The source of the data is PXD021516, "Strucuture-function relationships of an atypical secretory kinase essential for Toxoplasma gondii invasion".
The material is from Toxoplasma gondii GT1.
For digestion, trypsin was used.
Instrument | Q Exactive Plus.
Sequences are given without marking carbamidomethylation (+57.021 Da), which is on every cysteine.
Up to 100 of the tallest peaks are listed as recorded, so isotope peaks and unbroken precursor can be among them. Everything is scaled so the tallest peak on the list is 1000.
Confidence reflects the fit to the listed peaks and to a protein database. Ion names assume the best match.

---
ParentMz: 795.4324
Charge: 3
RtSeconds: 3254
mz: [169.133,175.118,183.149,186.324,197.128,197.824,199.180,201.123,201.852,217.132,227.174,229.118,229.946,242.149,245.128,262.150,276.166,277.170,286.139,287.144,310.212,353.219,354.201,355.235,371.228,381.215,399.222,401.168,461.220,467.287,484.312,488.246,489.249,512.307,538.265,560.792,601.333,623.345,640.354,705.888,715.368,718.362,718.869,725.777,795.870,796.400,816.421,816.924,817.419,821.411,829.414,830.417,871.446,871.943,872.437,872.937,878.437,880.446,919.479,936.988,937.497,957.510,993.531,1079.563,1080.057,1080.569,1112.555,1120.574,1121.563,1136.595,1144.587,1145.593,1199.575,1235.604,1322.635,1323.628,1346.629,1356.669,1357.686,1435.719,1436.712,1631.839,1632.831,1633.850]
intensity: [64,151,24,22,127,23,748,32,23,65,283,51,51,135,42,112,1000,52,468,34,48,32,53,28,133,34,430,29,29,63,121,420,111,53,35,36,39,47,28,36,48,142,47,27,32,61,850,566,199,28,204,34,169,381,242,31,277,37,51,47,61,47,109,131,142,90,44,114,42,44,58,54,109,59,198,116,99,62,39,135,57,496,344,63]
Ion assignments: y1 +R (175.118), y2 +T (276.166), y4 +PD (488.246), y5 +I (601.333), y6 +N (715.368), y7 +N (829.414), y8 +K (957.510), y9 +Y (1120.574), y9²⁺ (560.792), y10 +D (1235.604), y11 +S (1322.635), y12 +L (1435.719), y12²⁺ (718.362), y14 +PV (1631.839), y14²⁺ (816.421), y15²⁺ +Q (880.446), y16²⁺ +L (936.988), y17²⁺ +L (993.531), y19²⁺ +GD (1079.563), b2 +LL (227.174), b4 +GD (399.222), b5 +L (512.307), y15-H2O²⁺ (871.446), y15-NH3²⁺ (871.943), b4-H2O (381.215), a2 (199.180), a4 (371.228), a5 (484.312), int PV-CO (169.133), int PV (197.128), int LS (201.123), int DL (229.118), int LQ (242.149), int LGD (286.139), int PVL (310.212), int LLQ (355.235), y2 iso1 (277.170), int LGD iso1 (287.144), y4 iso1 (489.249), y12²⁺ iso1 (718.869), y14²⁺ iso1 (816.924), y14²⁺ iso2 (817.419), y7 iso1 (830.417), y15-NH3²⁺ iso1 (872.437), y15-NH3²⁺ iso2 (872.937), y16²⁺ iso1 (937.497), y19²⁺ iso1 (1080.057), y11 iso1 (1323.628), y12 iso1 (1436.712), y14 iso1 (1632.831)
Best match: LLGDLLQPVLSDYKNNIPDTR
Reliability: 99%
Elemental formula: C106H174N28O34
Theoretical neutral mass: 2383.2747 Da
Error: +0.3 ppm
Cleavages seen: 16 of 20
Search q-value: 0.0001
Source protein: Putative exportin 1 (TGGT1_249530, S7V0R9)
Species: Toxoplasma gondii
Measured neutral mass: 2383.275 Da
Stretches of unproven order: G3-D4, P8-V9, P18-D19